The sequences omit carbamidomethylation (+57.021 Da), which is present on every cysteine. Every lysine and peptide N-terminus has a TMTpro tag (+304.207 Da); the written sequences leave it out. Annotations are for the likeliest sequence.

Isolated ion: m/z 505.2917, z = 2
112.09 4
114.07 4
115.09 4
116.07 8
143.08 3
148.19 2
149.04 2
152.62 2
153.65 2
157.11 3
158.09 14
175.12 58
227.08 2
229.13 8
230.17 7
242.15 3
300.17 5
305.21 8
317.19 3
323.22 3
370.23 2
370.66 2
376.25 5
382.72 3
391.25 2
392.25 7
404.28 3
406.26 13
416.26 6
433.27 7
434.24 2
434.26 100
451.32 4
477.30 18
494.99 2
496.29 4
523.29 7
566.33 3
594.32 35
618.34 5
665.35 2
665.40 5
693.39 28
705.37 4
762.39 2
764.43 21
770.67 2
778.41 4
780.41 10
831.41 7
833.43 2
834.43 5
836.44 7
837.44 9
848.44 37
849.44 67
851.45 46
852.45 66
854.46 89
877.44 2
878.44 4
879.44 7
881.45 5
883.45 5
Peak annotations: 175.12 -> y1; 317.19 -> y3; 416.26 -> y4; 618.34 -> y6; 392.25 -> b1; 523.29 -> b2; 594.32 -> b3; 693.39 -> b4; 764.43 -> b5; 157.11 -> y1-H2O; 158.09 -> y1-NH3; 229.13 -> y2-NH3; 300.17 -> y3-NH3; 566.33 -> a3; 665.40 -> a4; 496.29 -> precursor-H2O++; 242.15 -> internal AVA; 112.09 -> imm R-NH3; 305.21 -> intact tag
Best match: SMAVAAR
Estimated confidence: high
Runners-up: none in contention
Modifications: only the fixed ones
Formula: C36[13C]7H77N11[15N]2O12S
Calculated mass: 1008.5711 Da
Mass error: -2.2 ppm
Cleavages seen: 6 of 6
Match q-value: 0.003
Residues the ladder does not order: none

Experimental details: Species of origin: Homo sapiens. The protease here was trypsin. Mass spectrometer: Orbitrap Exploris 480. Fragmentation method: HCD.